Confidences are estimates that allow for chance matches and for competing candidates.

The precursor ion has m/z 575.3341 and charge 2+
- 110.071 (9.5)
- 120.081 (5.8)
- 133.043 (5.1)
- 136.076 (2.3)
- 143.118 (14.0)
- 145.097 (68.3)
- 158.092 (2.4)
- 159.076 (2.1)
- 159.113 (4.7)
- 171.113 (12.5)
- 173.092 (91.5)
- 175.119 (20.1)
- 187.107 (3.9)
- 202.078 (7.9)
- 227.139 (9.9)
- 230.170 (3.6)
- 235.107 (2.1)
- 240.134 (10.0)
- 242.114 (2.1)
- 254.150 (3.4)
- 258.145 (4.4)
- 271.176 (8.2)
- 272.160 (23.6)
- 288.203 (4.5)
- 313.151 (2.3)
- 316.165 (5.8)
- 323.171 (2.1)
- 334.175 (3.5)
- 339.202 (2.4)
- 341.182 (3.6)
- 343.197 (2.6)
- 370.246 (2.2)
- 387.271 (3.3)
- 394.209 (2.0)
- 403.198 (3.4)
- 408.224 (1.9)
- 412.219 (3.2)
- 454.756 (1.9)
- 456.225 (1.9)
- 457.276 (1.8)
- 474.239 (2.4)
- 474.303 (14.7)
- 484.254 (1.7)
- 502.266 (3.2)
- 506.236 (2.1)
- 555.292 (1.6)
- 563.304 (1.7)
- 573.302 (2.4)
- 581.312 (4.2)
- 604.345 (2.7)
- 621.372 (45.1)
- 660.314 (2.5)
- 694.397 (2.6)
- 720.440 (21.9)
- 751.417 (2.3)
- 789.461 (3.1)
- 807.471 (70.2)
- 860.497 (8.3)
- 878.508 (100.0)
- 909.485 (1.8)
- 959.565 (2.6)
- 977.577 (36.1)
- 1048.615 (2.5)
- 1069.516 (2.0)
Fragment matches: 175.119 is y1 | 288.203 is y2 | 387.271 is y3 | 474.303 is y4 | 621.372 is y5 | 720.440 is y6 | 807.471 is y7 | 878.508 is y8 | 977.577 is y9 | 1048.615 is y10 | 173.092 is b2 | 272.160 is b3 | 343.197 is b4 | 158.092 is y1-NH3 | 271.176 is y2-NH3 | 370.246 is y3-NH3 | 457.276 is y4-NH3 | 604.345 is y5-NH3 | 789.461 is y7-H2O | 860.497 is y8-H2O | 959.565 is y9-H2O | 254.150 is b3-H2O | 412.219 is b5-H2O | 145.097 is a2 | 143.118 is internal AV-CO | 159.076 is internal AS | 159.113 is internal SV-CO | 171.113 is internal AV | 187.107 is internal SV | 235.107 is internal FS | 240.134 is internal VAS-H2O | 258.145 is internal VAS | 316.165 is internal SVF-H2O | 334.175 is internal SVF | 120.081 is immonium F
Sequence: TAVASVFSVIR
Confidence: 0.99
Next best: nothing close
Modifications: none
Monoisotopic mass: 1148.6554 Da
Precursor error: -1.5 ppm
Intensity explained: 87%
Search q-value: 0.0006

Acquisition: Sample: Chryseobacterium sp. P567. Conditions of this sample: strain: WX1; material: cells; time: 24 h; medium: doxycycline degradation medium. Enzymatic digestion was performed using trypsin. Recorded with HCD fragmentation (instrument: Orbitrap Exploris 480).